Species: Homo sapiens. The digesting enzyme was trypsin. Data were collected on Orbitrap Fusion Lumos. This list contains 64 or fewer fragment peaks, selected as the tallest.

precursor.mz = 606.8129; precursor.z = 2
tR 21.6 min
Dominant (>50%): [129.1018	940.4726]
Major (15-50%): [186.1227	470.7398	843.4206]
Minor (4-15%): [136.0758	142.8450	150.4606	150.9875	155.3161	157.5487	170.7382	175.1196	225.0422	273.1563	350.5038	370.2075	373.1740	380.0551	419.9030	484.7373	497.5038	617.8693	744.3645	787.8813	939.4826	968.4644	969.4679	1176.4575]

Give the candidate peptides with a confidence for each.
GKSPYDPRHR
Match confidence: very high, 98%

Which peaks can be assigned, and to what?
{"175.12": "y1", "843.42": "y6", "940.47": "y7", "470.74": "y7 2+", "186.12": "b2", "273.16": "b3", "370.21": "b4", "373.17": "b7 2+", "136.08": "immonium Y"}

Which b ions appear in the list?
b2, b3, b4 and b7.